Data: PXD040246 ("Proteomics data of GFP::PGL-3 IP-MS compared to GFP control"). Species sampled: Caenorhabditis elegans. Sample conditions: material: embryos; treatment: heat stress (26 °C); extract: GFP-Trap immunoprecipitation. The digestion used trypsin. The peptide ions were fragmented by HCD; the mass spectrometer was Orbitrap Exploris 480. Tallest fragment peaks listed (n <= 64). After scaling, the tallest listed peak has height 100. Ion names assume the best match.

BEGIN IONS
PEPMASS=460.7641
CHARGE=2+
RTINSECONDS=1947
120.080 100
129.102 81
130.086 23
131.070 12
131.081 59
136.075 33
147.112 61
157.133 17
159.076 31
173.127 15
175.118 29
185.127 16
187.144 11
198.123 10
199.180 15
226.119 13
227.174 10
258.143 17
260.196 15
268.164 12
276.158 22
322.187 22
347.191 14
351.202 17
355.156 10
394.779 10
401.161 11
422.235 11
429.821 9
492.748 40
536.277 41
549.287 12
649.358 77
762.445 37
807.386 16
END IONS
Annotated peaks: 147.112 y(1)+ +K; 351.202 y(3)+ +GF; 422.235 y(4)+ +A; 536.277 y(5)+ +N; 649.358 y(6)+ +L; 762.445 y(7)+ +I; 159.076 b(2)+ +SA; 129.102 y(1)-H2O+; 130.086 y(1)-NH3+; 131.081 a(2)+; 157.133 int AI-CO; 185.127 int AI; 199.180 int IL-CO; 227.174 int IL; 120.080 Imm-F
Peptide matches:
1. SAILNAGFK (very high)
PTMs: none
Chemical formula: C42H69N11O12
Error: +1.0 ppm
Matched intensity: 64%
Protein match: tRNA (guanine(26)-N(2))-dimethyltransferase (trm-1, Q23270)
Protein's organism: Caenorhabditis elegans
Observed mass: 919.514 Da